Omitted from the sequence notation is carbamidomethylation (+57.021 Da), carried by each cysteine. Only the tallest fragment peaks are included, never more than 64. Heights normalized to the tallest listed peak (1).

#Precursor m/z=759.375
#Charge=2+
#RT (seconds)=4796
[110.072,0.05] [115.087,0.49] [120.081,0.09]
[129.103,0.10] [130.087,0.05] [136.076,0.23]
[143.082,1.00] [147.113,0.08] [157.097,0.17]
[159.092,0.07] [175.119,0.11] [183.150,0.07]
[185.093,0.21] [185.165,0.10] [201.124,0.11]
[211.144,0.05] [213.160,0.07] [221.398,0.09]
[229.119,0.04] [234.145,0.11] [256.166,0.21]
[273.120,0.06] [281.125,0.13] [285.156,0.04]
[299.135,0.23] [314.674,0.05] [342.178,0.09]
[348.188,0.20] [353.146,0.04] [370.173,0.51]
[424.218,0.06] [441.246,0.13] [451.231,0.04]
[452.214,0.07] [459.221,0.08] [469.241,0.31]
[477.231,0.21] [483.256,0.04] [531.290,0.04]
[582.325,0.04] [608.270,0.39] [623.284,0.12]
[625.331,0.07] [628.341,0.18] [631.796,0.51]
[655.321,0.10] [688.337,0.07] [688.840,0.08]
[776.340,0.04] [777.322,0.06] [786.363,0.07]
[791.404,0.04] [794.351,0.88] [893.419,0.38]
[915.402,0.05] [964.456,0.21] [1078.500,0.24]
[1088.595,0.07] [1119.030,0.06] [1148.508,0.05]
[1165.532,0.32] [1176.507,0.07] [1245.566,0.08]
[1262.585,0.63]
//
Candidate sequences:
- [Carbamyl]-VLPSNAVWMENSK | 99%
Modified residues: carbamylation on the N-terminus
Monoisotopic mass: 1516.7344 Da
Matched intensity: 81%
Cleavages seen: 12 of 12
Protein match: Acyl-coenzyme A thioesterase 9, mitochondrial (ACOT9, Q9Y305)
Species: Homo sapiens
Neutral mass: 1516.735 Da
Peak identities:
ion	m/z
a1	115.087
y1-H2O	129.103
y1-NH3	130.087
b1	143.082
y1	147.113
PS-CO internal	157.097
immonium W	159.092
LP-CO internal	183.150
PS internal	185.093
LP internal	211.144
y2	234.145
b2	256.166
SNA internal	273.120
PSN-H2O internal	281.125
NAV internal	285.156
PSN internal	299.135
y3	348.188
PSNA internal	370.173
y4-H2O	459.221
PSNAV internal	469.241
y4	477.231
y5	608.270
y11-NH3^2	623.284
b6	625.331
y11^2	631.796
PSNAVW internal	655.321
y12^2	688.337
y12^2+i	688.840
y6-H2O	776.340
y6-NH3	777.322
y6	794.351
y7	893.419
y8	964.456
y9	1078.500
y10-NH3	1148.508
y10	1165.532
y11-NH3	1245.566
y11	1262.585

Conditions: Sample: Homo sapiens. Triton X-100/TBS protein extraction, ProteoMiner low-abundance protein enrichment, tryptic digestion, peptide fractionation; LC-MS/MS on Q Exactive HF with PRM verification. Sample conditions: material: bladder tissue; method: LC-MS/MS, Q Exactive HF. Enzymatic digestion was performed using trypsin. Fragmentation was carried out by HCD.